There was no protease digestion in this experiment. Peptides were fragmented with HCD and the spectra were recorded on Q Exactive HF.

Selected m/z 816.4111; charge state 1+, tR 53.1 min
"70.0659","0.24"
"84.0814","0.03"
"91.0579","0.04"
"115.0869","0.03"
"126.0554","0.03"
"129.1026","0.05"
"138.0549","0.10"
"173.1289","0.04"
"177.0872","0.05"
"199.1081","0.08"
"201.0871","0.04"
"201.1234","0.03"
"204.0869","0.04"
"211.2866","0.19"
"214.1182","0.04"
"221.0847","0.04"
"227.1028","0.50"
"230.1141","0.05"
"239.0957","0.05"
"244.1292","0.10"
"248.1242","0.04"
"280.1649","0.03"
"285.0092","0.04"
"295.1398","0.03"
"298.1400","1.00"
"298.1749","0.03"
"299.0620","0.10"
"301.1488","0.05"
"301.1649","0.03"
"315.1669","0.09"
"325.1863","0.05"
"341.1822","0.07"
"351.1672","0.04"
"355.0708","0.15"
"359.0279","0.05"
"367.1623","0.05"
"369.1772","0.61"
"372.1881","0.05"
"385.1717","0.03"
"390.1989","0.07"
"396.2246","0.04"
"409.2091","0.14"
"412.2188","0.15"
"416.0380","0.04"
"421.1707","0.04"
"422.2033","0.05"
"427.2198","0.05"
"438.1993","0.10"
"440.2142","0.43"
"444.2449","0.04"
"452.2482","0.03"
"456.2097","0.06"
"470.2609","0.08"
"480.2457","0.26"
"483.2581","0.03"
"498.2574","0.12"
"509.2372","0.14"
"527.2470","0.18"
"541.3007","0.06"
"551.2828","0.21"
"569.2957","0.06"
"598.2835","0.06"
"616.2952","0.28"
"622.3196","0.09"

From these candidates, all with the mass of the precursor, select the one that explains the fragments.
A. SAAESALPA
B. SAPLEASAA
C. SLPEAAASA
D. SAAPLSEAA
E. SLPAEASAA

C, that is, SLPEAAASA. Ion types: b and y; matched: 1 for A, 3 for B, 9 for C, 1 for D and 6 for E.

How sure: 99%
Fragment ions: P immonium (70.0659); a2 (173.1289); y2 (177.0872); b2 (201.1234); int(AAA) (214.1182); y3-H2O (230.1141); y3 (248.1242); int(PEA) (298.1400); b3 (298.1749); y4-H2O (301.1488); int(PEAA) (369.1772); y5-H2O (372.1881); y5 (390.1989); b4-H2O (409.2091); b4 (427.2198); int(PEAAA) (440.2142); a5 (470.2609); b5-H2O (480.2457); b5 (498.2574); int(PEAAAS) (527.2470); a6 (541.3007); b6-H2O (551.2828); b6 (569.2957); y7-H2O (598.2835); y7 (616.2952); b7-H2O (622.3196)